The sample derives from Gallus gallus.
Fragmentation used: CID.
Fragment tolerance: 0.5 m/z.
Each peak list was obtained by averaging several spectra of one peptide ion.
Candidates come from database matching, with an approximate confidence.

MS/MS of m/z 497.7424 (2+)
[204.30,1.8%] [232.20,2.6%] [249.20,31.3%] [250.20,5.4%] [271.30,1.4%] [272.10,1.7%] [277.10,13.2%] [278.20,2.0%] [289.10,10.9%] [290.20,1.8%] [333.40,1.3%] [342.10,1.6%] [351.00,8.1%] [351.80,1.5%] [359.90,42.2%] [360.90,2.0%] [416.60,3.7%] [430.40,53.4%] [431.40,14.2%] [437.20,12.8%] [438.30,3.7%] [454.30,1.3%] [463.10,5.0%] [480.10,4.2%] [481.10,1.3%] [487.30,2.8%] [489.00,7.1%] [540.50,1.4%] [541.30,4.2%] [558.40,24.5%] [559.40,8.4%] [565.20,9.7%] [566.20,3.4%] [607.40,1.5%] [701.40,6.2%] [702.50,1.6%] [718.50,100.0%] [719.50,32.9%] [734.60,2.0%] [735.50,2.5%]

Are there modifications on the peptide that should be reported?
Modified: yes (carbamidomethylation on C3).

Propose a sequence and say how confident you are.
1. YIC[Carbamidomethyl]QPTGR 0.99

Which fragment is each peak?
232.20 is y2, 249.20 is a2, 277.10 is b2, 351.00 is y6-H2O^2+, 359.90 is y6^2+, 430.40 is y4, 431.40 is y4 isotope, 437.20 is b3, 438.30 is b3 isotope, 489.00 is prec-H2O^2+, 541.30 is y5-NH3, 558.40 is y5, 559.40 is y5 isotope, 565.20 is b4, 566.20 is b4 isotope, 701.40 is y6-NH3, 702.50 is y6-NH3 isotope, 718.50 is y6, 719.50 is y6 isotope, 735.50 is a6